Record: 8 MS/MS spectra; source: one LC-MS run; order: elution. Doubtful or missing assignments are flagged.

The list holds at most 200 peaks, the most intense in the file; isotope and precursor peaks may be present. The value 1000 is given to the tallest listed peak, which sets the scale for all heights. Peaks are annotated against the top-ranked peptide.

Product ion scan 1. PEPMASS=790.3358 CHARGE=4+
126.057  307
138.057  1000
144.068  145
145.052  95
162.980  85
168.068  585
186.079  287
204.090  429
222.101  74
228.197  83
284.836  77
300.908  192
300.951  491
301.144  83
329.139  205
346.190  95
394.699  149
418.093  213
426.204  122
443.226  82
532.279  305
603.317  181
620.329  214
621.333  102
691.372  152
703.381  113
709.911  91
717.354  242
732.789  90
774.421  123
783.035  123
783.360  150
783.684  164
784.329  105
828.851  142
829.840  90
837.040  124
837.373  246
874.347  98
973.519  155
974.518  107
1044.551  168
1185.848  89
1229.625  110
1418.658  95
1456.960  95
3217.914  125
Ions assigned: none
Rank 1: no confident match

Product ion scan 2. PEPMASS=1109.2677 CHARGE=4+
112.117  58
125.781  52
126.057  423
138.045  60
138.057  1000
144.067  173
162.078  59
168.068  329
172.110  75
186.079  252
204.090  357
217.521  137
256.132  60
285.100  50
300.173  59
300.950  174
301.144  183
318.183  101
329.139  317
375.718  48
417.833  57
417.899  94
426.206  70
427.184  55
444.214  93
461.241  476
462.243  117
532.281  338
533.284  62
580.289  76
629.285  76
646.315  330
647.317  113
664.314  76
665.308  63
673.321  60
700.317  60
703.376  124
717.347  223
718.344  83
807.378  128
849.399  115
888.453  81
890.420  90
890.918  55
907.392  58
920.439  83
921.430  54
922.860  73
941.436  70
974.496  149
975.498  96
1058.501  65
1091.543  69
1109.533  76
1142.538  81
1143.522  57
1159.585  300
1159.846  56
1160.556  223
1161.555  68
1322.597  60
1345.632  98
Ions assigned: none
Rank 1: not identified

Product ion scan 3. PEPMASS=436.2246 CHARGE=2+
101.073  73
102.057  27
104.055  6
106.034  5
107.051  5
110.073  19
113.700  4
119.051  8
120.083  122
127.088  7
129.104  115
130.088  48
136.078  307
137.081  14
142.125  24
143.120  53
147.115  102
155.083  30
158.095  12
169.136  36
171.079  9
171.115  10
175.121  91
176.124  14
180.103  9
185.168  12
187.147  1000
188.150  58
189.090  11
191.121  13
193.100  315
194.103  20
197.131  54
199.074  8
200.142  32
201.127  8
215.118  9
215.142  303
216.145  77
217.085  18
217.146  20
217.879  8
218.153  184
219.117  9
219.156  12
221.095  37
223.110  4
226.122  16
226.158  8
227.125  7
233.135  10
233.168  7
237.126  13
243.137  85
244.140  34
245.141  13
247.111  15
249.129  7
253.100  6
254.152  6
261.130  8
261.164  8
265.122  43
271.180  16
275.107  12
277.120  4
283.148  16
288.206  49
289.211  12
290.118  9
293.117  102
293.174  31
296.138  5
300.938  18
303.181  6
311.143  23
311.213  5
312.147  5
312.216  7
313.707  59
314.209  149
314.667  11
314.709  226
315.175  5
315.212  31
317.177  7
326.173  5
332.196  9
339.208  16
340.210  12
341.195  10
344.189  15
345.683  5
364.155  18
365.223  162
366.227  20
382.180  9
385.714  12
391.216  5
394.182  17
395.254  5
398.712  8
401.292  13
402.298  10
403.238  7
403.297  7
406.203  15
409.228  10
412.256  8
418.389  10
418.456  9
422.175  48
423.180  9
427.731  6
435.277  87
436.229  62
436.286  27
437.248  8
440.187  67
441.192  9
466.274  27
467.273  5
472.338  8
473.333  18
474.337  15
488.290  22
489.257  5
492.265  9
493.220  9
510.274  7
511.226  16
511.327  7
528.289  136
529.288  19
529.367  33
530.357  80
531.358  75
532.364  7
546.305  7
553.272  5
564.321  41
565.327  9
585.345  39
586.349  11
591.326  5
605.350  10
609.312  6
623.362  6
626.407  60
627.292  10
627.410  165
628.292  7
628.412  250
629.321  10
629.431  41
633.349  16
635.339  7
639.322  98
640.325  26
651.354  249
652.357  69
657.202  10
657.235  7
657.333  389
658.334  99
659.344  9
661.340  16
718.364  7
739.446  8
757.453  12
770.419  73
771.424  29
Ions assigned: y1 +R = 175.121; y2 +I = 288.206; y4 +EF = 564.321; y5 +S = 651.354; b2 +GY = 221.095; y1-NH3 = 158.095; y2-NH3 = 271.180; y4-H2O = 546.305; y5-H2O = 633.349; y5-H2O++ = 317.177; y6-H2O++ = 398.712; b3-H2O = 290.118; a2 = 193.100; int(SEF) = 364.155; Imm-E = 102.057; Imm-F = 120.083; Imm-Y = 136.078; Imm-Y isotope = 137.081; y1 isotope = 176.124; a2 isotope = 194.103; y2 isotope = 289.211; y4 isotope = 565.327; y5 isotope = 652.357
Rank 1: GYSEFIR [0.50]
Likely co-fragmented peptide: TLEYFAK/2 at m/z 436.24, with y1 = 147.115; b2 = 215.142; y2 = 218.153; b3 = 344.189; y3 = 365.223; y4 = 528.289; y5 = 657.333; y6 = 770.419

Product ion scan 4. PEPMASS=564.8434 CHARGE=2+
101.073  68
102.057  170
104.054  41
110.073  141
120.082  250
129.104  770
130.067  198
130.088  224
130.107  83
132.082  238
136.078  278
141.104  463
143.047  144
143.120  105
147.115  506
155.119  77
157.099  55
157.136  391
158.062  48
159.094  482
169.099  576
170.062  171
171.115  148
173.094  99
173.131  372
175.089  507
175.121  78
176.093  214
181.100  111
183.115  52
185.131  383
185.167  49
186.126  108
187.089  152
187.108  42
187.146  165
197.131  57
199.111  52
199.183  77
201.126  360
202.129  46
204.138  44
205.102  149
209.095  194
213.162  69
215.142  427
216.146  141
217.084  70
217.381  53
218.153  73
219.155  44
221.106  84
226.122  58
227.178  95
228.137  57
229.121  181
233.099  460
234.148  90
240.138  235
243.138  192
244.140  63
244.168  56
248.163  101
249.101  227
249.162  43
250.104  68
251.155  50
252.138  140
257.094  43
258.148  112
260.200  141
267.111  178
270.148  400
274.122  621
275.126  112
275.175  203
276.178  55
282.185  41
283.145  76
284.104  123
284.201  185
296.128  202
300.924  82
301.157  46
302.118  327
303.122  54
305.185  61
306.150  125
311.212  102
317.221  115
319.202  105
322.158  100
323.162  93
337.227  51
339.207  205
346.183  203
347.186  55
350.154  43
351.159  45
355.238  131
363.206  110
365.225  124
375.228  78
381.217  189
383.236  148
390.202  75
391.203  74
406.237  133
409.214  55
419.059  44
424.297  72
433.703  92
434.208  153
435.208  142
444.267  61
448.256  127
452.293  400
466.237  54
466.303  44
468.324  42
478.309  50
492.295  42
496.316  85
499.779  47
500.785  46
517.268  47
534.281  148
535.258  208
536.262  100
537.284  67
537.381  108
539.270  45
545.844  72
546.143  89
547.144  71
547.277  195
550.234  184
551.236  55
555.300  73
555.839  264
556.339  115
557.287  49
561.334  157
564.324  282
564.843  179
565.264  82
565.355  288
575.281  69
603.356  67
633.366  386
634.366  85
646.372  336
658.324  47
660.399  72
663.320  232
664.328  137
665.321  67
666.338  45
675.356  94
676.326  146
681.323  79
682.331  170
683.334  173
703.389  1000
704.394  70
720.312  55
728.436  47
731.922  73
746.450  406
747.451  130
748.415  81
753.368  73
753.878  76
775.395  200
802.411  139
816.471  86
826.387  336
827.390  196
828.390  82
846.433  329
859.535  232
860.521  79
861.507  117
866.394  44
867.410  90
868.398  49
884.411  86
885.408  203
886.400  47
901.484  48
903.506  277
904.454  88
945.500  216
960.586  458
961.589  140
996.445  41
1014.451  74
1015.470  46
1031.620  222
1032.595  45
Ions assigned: none
Rank 1: not identified

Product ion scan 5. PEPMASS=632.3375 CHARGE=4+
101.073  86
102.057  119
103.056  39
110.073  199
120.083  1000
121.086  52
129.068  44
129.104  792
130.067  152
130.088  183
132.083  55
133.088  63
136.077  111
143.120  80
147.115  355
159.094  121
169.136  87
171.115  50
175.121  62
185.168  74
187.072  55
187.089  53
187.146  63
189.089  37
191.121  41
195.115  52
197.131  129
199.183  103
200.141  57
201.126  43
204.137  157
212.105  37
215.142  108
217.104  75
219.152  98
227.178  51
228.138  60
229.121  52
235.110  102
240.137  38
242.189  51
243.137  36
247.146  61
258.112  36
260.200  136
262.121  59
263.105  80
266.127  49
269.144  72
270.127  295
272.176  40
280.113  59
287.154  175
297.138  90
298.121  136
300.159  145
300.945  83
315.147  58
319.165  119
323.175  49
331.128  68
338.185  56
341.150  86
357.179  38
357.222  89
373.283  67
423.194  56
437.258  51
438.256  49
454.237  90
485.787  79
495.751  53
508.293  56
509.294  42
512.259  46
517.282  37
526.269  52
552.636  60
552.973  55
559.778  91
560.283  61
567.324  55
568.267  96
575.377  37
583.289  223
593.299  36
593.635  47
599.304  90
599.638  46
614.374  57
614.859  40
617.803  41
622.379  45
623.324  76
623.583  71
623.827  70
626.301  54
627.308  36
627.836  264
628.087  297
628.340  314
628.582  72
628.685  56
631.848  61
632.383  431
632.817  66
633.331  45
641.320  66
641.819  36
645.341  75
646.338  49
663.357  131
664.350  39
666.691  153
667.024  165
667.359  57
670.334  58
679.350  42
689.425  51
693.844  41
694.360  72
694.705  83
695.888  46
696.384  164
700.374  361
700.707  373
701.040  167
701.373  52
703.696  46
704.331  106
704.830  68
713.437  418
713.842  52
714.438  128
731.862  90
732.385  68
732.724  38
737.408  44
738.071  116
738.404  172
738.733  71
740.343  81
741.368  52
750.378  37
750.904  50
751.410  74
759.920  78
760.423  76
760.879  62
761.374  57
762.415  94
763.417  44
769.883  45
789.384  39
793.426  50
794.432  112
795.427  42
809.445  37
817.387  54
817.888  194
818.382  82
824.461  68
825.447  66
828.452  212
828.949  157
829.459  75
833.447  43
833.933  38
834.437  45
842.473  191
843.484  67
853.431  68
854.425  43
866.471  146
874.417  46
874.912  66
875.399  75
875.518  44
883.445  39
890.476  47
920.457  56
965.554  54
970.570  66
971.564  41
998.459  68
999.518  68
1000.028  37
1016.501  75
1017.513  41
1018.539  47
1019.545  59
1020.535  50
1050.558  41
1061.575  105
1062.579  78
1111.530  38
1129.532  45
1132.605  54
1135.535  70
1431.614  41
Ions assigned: y1 +K = 147.115; y2 +I = 260.200; y3 +L = 373.283; y3++ = 187.146; y6++ +PNE = 357.222; y7 +E = 842.473; y8 +K = 970.570; y8++ = 485.787; y12++ = 695.888; y13++ +Q = 759.920; y14++ +H = 828.452; y14+++ = 552.636; y16+++ +NI = 628.340; y17++ +D = 999.518; y17+++ = 666.691; y18+++ +T = 700.374; y19+++ +L = 738.071; b2 +QW = 315.147; y1-H2O = 129.104; y1-NH3 = 130.088; y2-H2O = 242.189; y7-H2O = 824.461; y7-NH3 = 825.447; y13-NH3++ = 751.410; b2-H2O = 297.138; b2-NH3 = 298.121; b4-NH3 = 512.259; b5-H2O = 626.301; b6-H2O = 740.343; b7-H2O = 853.431; b8-H2O++ = 495.751; b9-H2O++ = 559.778; b10-H2O++ = 641.320; b13-H2O++ = 769.883; b14-H2O++ = 833.933; a1 = 101.073; a2 = 287.154; precursor-H2O++++ = 627.836; precursor-NH3++++ = 628.087; int(TDN) = 331.128; int(EPN) = 341.150; int(NEL) = 357.179; int(PNEL) = 454.237; int(PNELI) = 567.324; Imm-E = 102.057; Imm-H = 110.073; Imm-Y = 136.077; Imm-W = 159.094; y14+++ isotope = 552.973; b9-H2O++ isotope = 560.283; b5-H2O isotope = 627.308; b10-H2O++ isotope = 641.819; y17+++ isotope = 667.024; y17+++ 2nd isotope = 667.359; y18+++ isotope = 700.707; y18+++ 2nd isotope = 701.040; y18+++ 3rd isotope = 701.373; y19+++ isotope = 738.404; y19+++ 2nd isotope = 738.733; y13++ isotope = 760.423; y14++ isotope = 828.949; b14-H2O++ isotope = 834.437; y8 isotope = 971.564; y17++ isotope = 1000.028
Rank 1: QWLTDNIHQYGSLKEPNELIK [0.99]

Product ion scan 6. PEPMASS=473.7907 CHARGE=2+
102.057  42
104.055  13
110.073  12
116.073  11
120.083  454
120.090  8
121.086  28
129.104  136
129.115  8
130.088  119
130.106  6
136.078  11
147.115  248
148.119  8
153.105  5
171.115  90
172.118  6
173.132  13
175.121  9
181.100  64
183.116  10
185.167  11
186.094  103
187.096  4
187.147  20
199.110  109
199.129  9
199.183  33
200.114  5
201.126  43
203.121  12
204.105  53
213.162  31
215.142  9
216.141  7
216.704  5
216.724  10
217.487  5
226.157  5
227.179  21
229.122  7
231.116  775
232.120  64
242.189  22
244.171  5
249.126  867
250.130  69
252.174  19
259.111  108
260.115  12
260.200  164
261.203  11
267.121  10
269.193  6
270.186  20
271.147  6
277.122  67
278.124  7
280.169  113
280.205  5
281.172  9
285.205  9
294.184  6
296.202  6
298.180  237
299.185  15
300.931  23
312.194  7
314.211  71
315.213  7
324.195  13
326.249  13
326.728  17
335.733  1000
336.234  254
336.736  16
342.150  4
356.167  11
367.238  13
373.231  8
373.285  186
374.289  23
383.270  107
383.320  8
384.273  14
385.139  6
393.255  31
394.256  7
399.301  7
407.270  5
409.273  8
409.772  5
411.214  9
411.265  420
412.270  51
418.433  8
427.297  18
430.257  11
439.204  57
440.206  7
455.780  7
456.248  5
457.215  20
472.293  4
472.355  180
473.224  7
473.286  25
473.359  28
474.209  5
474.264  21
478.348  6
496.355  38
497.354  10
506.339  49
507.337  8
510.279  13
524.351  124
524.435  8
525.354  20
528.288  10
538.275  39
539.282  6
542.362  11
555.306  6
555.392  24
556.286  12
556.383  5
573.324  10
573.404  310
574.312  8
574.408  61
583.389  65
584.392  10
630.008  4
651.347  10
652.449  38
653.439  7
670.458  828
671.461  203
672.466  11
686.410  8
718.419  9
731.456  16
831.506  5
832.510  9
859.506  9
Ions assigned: y1 +K = 147.115; y2 +I = 260.200; y3 +L = 373.285; y5 +TV = 573.404; y6 +P = 670.458; y6++ = 335.733; y7++ +F = 409.273; b2 +EF = 277.122; y1-H2O = 129.104; y1-NH3 = 130.088; y2-H2O = 242.189; y5-H2O = 555.392; y5-NH3 = 556.383; y6-H2O = 652.449; y6-H2O++ = 326.728; b2-H2O = 259.111; b3-H2O = 356.167; b4-H2O = 457.215; b5-H2O = 556.286; a1 = 102.057; a2 = 249.126; int(PT-CO) = 171.115; int(TV-CO) = 173.132; int(PT-H2O) = 181.100; int(TV-H2O) = 183.116; int(VL-CO) = 185.167; int(PT) = 199.110; int(LI-CO) = 199.183; int(TV) = 201.126; int(VL) = 213.162; int(LI) = 227.179; int(PTV-H2O) = 280.169; int(TVL-H2O) = 296.202; int(PTV) = 298.180; int(TVL) = 314.211; int(VLI) = 326.249; int(PTVL) = 411.265; int(TVLI) = 427.297; int(PTVLI) = 524.351; Imm-F = 120.083; Imm-F isotope = 121.086; y1-H2O isotope = 130.106; y1 isotope = 148.119; int(PT-CO) isotope = 172.118; int(PT) isotope = 200.114; a2 isotope = 250.130; b2-H2O isotope = 260.115; y2 isotope = 261.203; b2 isotope = 278.124; int(PTV-H2O) isotope = 281.172; int(PTV) isotope = 299.185; int(TVL) isotope = 315.213; y6++ isotope = 336.234; y6++ 2nd isotope = 336.736; y3 isotope = 374.289; y7++ isotope = 409.772; int(PTVL) isotope = 412.270; int(PTVLI) isotope = 525.354; y5 isotope = 574.408; y6 isotope = 671.461; y6 2nd isotope = 672.466
Rank 1: EFPTVLIK [0.80]

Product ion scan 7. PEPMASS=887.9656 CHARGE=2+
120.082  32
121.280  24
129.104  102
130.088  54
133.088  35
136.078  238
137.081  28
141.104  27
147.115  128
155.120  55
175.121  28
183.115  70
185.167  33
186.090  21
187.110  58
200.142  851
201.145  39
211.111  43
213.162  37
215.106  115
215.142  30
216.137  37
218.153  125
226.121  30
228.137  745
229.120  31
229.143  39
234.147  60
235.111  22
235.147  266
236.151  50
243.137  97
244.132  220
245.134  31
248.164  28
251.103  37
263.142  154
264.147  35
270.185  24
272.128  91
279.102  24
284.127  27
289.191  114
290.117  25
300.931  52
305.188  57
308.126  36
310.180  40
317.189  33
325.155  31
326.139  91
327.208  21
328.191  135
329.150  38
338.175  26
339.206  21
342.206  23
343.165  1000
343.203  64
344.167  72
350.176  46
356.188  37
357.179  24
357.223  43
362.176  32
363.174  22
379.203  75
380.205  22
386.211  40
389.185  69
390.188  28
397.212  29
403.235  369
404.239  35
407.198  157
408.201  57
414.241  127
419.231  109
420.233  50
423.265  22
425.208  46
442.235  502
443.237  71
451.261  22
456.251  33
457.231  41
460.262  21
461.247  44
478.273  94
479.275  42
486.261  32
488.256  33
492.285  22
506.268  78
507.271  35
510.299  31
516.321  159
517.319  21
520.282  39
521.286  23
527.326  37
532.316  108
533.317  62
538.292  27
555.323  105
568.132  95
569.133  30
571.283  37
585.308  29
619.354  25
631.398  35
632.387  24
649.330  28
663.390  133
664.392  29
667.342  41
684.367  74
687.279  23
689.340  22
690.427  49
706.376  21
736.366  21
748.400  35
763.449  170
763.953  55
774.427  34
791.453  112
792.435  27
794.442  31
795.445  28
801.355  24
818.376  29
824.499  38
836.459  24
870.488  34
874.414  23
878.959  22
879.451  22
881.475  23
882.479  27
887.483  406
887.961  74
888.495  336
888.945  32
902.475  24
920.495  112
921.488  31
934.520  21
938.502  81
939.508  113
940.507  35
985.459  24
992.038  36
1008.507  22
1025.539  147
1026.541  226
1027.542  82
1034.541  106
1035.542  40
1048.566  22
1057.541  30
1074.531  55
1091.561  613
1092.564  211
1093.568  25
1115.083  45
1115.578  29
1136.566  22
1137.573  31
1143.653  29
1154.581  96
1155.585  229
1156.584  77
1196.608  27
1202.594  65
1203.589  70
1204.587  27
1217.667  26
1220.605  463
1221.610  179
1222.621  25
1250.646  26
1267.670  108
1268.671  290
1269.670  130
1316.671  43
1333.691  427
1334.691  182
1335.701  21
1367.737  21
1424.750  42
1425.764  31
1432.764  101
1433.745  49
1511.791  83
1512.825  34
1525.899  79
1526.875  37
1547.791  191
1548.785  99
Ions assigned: none
Rank 1: not identified

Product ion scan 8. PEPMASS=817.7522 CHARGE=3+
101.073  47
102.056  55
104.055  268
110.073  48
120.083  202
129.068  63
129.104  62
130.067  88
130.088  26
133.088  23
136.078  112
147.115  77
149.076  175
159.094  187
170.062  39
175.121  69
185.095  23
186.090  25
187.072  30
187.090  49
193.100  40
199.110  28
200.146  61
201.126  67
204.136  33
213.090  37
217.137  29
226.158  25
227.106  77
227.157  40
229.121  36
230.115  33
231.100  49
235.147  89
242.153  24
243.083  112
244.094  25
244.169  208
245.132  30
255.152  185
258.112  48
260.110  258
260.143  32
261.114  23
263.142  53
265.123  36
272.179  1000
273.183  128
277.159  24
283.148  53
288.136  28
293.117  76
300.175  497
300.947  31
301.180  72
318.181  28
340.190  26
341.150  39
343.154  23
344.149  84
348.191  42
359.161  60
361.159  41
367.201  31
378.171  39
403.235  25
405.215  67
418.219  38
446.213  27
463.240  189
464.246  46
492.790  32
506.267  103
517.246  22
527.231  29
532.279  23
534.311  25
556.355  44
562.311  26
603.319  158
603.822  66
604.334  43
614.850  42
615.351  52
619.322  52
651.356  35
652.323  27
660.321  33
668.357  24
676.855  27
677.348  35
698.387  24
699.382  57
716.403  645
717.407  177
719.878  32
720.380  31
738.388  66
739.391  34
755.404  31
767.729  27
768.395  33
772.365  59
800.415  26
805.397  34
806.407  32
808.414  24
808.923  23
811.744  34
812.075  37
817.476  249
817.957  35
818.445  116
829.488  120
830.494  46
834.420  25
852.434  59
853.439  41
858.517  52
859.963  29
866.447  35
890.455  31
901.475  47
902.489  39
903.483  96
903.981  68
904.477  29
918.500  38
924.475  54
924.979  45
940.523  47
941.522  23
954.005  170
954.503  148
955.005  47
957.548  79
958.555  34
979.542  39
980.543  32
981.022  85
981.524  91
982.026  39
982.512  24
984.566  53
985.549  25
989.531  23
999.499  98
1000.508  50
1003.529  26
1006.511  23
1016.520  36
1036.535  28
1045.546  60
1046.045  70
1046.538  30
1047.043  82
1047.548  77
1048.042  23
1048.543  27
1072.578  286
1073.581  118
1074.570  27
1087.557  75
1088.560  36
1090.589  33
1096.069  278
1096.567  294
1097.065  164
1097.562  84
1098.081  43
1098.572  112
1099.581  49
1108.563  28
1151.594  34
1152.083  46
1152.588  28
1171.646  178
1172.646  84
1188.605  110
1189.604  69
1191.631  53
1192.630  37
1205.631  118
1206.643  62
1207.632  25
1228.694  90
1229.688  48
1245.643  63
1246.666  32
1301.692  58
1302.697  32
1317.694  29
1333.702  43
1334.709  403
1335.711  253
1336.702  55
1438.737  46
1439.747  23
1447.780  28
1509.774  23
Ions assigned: y1 +K = 147.115; y2 +P = 244.169; y8 = 858.517; y15++ = 859.963; y16++ +S = 903.483; y17++ +T = 954.005; y18++ +W = 1047.043; b2 +AG = 129.068; b3 +E = 258.112; b4 +T = 359.161; y1-H2O = 129.104; y1-NH3 = 130.088; y2-H2O = 226.158; b4-H2O = 341.150; b5-H2O = 527.231; a2 = 101.073; a3 = 230.115; precursor-H2O+++ = 811.744; Imm-E = 102.056; Imm-F = 120.083; Imm-W = 159.094; precursor-H2O+++ isotope = 812.075; y16++ isotope = 903.981; y16++ 2nd isotope = 904.477; y17++ isotope = 954.503; y17++ 2nd isotope = 955.005; y18++ isotope = 1047.548; y18++ 2nd isotope = 1048.042; y18++ 3rd isotope = 1048.543
Rank 1: AGETWTSDFDLEQLTGTNKIPK [0.90]
Likely co-fragmented peptide: WIYVDQLPLTSNGK/2 at m/z 817.44, with y2 = 204.136; b2 = 300.175; y3 = 318.181; y4 = 405.215; b3 = 463.240; y5 = 506.267; b4 = 562.311; y7 = 716.403; b6 = 805.397; y8 = 829.488; y9 = 957.548; y10 = 1072.578; y11 = 1171.646; y12 = 1334.709

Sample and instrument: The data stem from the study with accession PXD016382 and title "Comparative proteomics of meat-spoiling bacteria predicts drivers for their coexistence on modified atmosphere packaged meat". Experimental condition: material: bacterial cells; medium: meat simulation medium; time: exponential growth phase. Protease for the digest: trypsin. Fragmentation was carried out by HCD, with Q Exactive HF-X as the instrument.